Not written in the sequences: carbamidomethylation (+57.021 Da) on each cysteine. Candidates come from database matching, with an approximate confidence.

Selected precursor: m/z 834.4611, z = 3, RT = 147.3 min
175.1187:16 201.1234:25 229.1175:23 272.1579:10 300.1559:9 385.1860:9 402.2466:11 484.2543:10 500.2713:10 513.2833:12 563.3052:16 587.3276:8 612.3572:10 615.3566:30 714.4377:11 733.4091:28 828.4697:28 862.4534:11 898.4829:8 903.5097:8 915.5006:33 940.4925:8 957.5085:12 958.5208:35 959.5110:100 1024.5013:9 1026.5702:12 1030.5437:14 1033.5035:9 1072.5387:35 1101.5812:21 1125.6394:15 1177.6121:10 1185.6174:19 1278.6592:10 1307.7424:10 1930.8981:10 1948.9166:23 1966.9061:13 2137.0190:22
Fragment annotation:
201.1234,a2
229.1175,b2
500.2713,b5
563.3052,y5
733.4091,y7
828.4697,p-H2O^3+
958.5208,y9
1026.5702,b10
1125.6394,b11
1307.7424,b13-H2O
Candidate peptides:
* VETGIIKPGMVVTFAPQGLSTEVK | strong, 90%
Molecular formula: C113H189N27O34S | Calculated mass: 2500.3611 Da | Error: +0.1 ppm | Share of listed intensity explained: 28% | Backbone bonds with an ion: 7 of 23 | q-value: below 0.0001 | Protein: Elongation factor 1-alpha (G4VAD2) | Precursor neutral mass: 2500.361 Da | Stretches of unproven order: V1-E2, T3-I5, I6-M10, V12-A15, P16-Q17, G18-L19, S20-K24
Probably mixed in: LGVSANSVHGYVIGEHGDSSVAVWSNVNVAGVR, charge 4, m/z 834.92; its peaks: y1 175.1187, y4 402.2466, y6 615.3566, y9 915.5006, y10 1101.5812, b22 2137.0190

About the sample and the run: Sample source (organism): Schistosoma mansoni. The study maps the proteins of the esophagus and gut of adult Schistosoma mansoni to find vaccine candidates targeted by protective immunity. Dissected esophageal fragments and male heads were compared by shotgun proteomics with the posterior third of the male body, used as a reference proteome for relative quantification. Conditions of this sample: material: male posterior third (back end); time: adult, 45 days after mouse infection; sex: male. Peptides were produced with trypsin as the protease.